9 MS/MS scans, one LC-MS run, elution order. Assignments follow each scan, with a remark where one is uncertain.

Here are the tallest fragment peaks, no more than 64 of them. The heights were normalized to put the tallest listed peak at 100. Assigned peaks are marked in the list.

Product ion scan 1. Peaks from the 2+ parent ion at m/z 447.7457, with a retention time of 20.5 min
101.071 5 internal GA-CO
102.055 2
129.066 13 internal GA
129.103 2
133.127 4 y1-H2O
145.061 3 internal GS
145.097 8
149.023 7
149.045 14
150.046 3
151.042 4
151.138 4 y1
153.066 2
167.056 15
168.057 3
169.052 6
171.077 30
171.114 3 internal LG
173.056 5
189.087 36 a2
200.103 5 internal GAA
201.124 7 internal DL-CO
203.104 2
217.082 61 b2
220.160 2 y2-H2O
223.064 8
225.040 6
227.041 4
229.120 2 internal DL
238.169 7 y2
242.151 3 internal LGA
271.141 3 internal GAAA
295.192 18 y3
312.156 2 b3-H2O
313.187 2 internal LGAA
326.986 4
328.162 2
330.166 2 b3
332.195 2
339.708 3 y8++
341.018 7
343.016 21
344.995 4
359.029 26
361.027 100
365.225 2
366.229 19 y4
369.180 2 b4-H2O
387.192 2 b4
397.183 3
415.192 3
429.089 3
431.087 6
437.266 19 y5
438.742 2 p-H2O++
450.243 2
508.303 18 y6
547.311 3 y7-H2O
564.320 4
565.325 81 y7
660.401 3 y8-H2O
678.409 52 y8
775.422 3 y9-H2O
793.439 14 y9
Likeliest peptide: TDLGAAAGSK[+4.0251]
Probability: 99%
Mass error: +1.4 ppm; Matched intensity: 56%; From protein: H/ACA ribonucleoprotein complex subunit 2 (NHP2, Q9NX24)

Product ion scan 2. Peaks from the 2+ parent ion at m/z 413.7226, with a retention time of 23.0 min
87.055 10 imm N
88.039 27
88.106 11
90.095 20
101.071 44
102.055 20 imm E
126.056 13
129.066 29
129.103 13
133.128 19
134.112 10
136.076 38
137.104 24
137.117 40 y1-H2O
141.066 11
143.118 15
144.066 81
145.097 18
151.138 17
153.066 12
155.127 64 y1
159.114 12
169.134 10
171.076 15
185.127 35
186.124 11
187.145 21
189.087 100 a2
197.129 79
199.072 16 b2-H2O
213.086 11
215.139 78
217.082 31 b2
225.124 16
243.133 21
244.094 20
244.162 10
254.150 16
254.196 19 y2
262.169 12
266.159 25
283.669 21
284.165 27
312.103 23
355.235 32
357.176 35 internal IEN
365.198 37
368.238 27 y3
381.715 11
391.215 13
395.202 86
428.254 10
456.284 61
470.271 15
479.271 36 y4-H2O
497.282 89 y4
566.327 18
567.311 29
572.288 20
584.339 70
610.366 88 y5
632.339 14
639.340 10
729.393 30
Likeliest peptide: SEIENVK[+8.0142]
Probability: 99%
Mass error: -2.1 ppm; Matched intensity: 30%; From protein: Keratin, type II cytoskeletal 71 (KRT71, Q3SY84)

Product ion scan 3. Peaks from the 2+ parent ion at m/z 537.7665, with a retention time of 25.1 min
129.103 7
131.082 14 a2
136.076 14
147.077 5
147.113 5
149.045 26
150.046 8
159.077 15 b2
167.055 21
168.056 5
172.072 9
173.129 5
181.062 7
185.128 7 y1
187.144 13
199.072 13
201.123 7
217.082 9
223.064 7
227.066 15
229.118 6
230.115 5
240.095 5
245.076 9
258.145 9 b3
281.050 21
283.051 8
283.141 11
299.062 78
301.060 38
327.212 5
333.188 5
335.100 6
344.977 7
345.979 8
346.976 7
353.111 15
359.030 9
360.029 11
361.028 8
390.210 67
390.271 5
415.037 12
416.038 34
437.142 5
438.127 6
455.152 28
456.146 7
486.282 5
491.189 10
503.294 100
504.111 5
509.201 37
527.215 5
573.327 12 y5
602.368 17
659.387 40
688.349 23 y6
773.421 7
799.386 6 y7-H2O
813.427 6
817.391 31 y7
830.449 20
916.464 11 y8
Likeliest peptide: SAVEDSTLSR[+10.0083]
Probability: 85%
Mass error: -4.1 ppm; Matched intensity: 13%; From protein: U7 snRNA-associated Sm-like protein LSm11 (LSM11, P83369)

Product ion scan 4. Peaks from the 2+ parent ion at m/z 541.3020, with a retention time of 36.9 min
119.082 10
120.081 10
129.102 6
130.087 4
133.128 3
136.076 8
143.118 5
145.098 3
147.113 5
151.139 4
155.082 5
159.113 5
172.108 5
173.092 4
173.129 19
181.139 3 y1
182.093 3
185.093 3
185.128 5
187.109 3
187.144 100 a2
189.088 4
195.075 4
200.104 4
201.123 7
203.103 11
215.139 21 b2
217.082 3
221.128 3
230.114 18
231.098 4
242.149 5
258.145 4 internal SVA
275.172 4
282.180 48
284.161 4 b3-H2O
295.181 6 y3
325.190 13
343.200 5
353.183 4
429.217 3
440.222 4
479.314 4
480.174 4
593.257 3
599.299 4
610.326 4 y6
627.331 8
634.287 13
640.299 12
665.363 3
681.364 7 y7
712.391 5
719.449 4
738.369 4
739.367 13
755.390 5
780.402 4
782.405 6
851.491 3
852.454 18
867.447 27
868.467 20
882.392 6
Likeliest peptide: TISVATVDGGR[+6.0201]
Probability: 55%

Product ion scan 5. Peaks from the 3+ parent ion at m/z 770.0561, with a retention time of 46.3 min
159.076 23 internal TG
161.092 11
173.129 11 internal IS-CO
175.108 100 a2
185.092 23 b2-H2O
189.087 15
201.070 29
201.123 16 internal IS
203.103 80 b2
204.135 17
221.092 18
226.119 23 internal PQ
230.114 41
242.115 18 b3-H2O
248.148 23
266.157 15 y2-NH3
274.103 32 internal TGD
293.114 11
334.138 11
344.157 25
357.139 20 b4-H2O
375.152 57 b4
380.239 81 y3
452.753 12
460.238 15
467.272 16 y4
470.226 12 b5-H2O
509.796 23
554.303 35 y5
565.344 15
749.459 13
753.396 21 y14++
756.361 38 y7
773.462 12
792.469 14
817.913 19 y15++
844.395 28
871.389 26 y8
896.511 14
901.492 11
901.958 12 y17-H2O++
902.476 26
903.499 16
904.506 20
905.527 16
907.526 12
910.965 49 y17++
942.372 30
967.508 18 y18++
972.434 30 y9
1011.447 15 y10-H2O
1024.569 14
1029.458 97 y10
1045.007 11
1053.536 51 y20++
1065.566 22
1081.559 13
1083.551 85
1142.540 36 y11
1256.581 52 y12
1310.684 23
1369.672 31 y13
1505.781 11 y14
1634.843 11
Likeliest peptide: TTGDISVEK[+8.0142]LNLGTDSDSSPQK[+8.0142]
Probability: 99%
Mass error: +2.3 ppm; Matched intensity: 62%; From protein: Serine/threonine-protein kinase N1 (PKN1, Q16512)

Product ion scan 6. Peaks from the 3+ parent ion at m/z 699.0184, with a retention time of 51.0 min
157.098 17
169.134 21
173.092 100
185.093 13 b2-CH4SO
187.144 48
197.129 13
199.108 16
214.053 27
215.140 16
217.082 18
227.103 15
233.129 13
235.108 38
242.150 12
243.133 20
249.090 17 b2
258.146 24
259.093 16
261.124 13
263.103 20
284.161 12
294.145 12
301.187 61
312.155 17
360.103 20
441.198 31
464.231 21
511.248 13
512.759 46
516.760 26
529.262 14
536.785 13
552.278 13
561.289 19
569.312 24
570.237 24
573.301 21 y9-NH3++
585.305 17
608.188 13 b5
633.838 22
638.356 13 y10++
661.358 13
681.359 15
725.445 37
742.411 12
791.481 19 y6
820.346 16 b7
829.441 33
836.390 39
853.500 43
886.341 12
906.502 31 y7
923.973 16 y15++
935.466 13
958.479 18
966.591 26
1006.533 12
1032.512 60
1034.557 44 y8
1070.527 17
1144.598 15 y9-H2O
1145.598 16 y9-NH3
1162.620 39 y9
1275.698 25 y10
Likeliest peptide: TM[+15.9949]DEDIVIQQDDEIR[+10.0083]LK[+8.0142]
Probability: 90%
Mass error: +3.1 ppm; Matched intensity: 20%; From protein: DNA-directed RNA polymerase II subunit RPB7 (POLR2G, P62487)

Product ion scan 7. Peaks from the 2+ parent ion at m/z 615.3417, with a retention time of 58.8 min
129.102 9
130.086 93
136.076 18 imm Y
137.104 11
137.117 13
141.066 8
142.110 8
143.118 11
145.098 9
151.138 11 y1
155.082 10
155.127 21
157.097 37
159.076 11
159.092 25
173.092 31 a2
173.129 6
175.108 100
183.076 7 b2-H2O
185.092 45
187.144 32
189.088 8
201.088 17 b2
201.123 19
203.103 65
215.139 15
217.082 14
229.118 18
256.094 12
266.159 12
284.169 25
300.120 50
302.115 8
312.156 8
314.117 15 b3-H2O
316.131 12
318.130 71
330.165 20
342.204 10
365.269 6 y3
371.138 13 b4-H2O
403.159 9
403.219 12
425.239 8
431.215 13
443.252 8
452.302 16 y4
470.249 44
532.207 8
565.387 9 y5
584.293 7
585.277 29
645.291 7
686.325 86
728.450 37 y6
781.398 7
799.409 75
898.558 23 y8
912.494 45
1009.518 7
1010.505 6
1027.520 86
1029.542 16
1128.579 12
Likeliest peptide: EAMGIYISTLK[+4.0251]
Probability: 90%
Mass error: +1.1 ppm; Matched intensity: 14%; From protein: Activator of 90 kDa heat shock protein ATPase homolog 1 (AHSA1, O95433)

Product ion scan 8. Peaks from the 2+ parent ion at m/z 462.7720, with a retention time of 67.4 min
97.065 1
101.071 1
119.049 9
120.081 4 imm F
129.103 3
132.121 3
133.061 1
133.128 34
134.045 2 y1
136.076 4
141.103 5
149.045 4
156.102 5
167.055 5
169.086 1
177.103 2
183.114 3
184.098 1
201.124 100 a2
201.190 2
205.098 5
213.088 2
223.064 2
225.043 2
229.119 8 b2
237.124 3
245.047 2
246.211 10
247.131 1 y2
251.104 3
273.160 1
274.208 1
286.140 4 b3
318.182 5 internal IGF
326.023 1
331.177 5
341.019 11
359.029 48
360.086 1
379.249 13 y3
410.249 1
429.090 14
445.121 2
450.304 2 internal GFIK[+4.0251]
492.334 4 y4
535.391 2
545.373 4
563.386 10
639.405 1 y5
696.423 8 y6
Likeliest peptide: DIGFIK[+4.0251]LD
Probability: 85%
Mass error: +3.1 ppm; Matched intensity: 42%; From protein: Small ribosomal subunit protein uS14 (RPS29, P62273)

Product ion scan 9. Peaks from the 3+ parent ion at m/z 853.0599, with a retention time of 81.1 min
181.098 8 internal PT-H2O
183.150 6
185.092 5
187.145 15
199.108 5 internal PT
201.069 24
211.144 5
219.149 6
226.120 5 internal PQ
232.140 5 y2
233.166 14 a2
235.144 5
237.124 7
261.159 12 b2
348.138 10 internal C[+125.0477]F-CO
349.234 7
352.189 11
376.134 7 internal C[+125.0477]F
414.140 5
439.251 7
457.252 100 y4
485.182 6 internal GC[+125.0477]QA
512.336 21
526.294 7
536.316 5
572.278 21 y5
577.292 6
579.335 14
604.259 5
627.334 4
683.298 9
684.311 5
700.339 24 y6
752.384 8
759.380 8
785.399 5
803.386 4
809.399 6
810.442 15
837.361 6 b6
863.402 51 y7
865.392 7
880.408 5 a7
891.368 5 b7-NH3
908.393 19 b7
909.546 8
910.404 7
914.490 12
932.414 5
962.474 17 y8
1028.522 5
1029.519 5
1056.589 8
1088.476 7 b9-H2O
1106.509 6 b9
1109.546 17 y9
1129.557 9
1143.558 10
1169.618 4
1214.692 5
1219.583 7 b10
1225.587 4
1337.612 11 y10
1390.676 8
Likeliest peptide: FLYGC[+125.0477]QAPTIC[+125.0477]FVYQDPQGR as its M+1 isotope
Probability: 90%
From protein: DNA damage-binding protein 1 (DDB1, Q16531)

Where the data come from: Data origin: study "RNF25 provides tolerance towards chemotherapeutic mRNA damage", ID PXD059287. The sample was taken from Homo sapiens. The study asks how cells tolerate RNA damage caused by the chemotherapeutic nucleoside analogue azacytidine, and identifies RNF25 as a resistance factor and GCN1/GCN2 as mediators of the integrated stress response. Triple-SILAC-labelled HAP1 cells of different genotypes (control AAVS, RNF25, GCN1 or GCN2 knockout) were treated with cytidine or azacytidine for 4 hours. Labels were pooled, and ubiquitylome (diGly) and phosphoproteome enrichments were analysed. Recorded for this sample: strain: HAP1; material: cells; dose: 5 µM; time: 4 hours; extract: diGly (ubiquitin remnant) peptide enrichment. The digestion used trypsin. The spectra come from Q Exactive Plus, and fragmentation was by HCD.